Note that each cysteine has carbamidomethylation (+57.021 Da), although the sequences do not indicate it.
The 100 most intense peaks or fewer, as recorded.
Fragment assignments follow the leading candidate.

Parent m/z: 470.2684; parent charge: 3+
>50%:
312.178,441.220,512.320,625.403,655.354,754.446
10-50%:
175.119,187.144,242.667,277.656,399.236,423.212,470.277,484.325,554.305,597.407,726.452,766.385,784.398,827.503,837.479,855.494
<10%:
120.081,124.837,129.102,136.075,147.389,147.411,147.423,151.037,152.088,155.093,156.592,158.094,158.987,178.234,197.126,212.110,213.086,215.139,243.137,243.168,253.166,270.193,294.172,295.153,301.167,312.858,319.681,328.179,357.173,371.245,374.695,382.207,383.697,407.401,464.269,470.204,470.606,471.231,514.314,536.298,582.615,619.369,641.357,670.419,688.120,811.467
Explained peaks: 175.12 y1 | 312.18 y2 | 156.59 y2 2+ | 441.22 y3 | 554.31 y4 | 277.66 y4 2+ | 655.35 y5 | 328.18 y5 2+ | 784.40 y6 | 270.19 b2 | 399.24 b3 | 512.32 b4 | 625.40 b5 | 754.45 b6 | 855.49 b7 | 158.09 y1-NH3 | 295.15 y2-NH3 | 423.21 y3-H2O | 212.11 y3-H2O 2+ | 536.30 y4-H2O | 766.39 y6-H2O | 383.70 y6-H2O 2+ | 253.17 b2-NH3 | 382.21 b3-NH3 | 837.48 b7-H2O | 371.25 a3 | 484.33 a4 | 597.41 a5 | 726.45 a6 | 827.50 a7 | 464.27 parent-H2O 3+ | 187.14 int. TL-CO | 215.14 int. TL
Best match: IRELIETLEHR
Match confidence: 99%
PTMs: none | Chemical formula: C61H105N19O19 | Monoisotopic mass: 1407.7834 Da | Error: -0.0 ppm | Explained intensity: 86% | Precursor neutral mass: 1407.783 Da

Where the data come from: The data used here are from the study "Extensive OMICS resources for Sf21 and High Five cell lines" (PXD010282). The study's record names Spodoptera frugiperda and Trichoplusia ni. Conditions of this sample: strain: High Five; material: cells; extract: tryptic peptides, high pH reversed-phase prefractionated; method: MaxQuant Andromeda peak list, HCD FTMS. Proteins were cut into peptides with trypsin. The peak lists were processed by MaxQuant, which moves fragments of known charge to their 1+ m/z.